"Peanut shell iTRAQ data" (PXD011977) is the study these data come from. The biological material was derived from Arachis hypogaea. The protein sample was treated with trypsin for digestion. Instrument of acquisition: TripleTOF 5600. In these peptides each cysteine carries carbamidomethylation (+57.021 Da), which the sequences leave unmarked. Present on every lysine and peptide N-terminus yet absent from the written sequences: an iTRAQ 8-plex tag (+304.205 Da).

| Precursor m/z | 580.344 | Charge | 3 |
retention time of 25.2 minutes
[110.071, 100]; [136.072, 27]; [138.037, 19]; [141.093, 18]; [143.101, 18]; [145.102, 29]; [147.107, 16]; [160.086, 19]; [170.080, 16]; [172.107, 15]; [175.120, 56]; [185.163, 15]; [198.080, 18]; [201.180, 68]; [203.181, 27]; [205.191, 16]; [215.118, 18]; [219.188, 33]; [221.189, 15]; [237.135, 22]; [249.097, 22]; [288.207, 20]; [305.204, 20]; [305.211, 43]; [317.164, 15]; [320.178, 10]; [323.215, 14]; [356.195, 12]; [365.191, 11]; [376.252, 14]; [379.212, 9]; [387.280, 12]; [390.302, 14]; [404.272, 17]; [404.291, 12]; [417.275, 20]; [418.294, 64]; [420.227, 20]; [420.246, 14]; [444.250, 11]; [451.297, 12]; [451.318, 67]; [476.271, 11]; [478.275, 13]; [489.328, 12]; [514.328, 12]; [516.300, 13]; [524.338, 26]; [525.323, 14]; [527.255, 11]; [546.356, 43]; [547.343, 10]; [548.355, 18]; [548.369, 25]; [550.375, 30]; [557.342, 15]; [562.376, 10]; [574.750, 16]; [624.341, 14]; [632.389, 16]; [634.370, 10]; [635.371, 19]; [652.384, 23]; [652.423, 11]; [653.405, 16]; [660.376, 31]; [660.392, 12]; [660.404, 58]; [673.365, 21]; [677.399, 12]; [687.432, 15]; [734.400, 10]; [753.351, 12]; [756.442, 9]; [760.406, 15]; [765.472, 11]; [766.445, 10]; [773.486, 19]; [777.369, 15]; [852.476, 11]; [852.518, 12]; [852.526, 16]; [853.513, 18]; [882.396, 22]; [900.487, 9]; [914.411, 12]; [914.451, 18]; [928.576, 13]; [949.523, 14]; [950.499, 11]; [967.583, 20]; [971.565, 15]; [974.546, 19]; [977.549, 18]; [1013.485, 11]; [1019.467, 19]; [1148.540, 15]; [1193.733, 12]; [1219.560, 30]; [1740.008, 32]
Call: IQNLNSLQHVLR
Match probability: 0.99
Calculated monoisotopic mass: 1738.0157 Da
Matched intensity: 26%
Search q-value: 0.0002
Residues whose order the peaks leave open: H9-V10
Fragment annotation: immonium H at 110.071, y1 at 175.120, y2 at 288.207, int. QNL at 356.195, int. LQH at 379.212, a1 at 390.302, b1 at 418.294, y4 at 524.338, b2 at 546.356, y5-NH3 at 635.371, y5 at 652.384, b3 at 660.404, b4-NH3 at 756.442, y6 at 765.472, b4 at 773.486, y7 at 852.518, y8-NH3 at 949.523, b6 at 974.546